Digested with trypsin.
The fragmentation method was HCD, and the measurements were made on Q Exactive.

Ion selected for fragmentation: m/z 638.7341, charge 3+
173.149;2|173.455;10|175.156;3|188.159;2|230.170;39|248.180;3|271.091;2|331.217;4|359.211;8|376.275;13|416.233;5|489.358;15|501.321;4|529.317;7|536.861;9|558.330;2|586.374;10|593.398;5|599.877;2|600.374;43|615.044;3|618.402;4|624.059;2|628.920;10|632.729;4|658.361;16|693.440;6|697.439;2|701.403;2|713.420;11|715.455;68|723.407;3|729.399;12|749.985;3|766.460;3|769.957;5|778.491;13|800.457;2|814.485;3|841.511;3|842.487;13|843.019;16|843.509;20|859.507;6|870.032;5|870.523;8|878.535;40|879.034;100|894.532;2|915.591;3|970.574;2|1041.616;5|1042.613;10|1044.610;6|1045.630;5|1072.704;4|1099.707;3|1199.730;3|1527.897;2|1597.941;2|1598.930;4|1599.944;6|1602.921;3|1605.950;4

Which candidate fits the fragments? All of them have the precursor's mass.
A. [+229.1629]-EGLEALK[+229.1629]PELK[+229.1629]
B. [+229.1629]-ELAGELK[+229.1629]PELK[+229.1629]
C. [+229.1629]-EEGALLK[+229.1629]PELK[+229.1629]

Pick A, [+229.1629]-EGLEALK[+229.1629]PELK[+229.1629].

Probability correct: 99%
Interpreted peaks:
* 230.17 = intact tag
* 331.22 = a1
* 359.21 = b1
* 376.28 = y1
* 416.23 = b2
* 489.36 = y2
* 501.32 = a3
* 529.32 = b3
* 536.86 = y5^2
* 593.40 = y6^2
* 600.37 = b7^2
* 618.40 = y3
* 628.92 = y7^2
* 632.73 = parent-18^3
* 658.36 = b4
* 693.44 = y8^2
* 697.44 = y4-18
* 701.40 = a5
* 713.42 = b9^2
* 715.46 = y4
* 729.40 = b5
* 749.99 = y9^2
* 769.96 = b10^2
* 778.49 = y10^2
* 814.49 = a6
* 842.49 = b6
* 1072.70 = y5
* 1199.73 = b7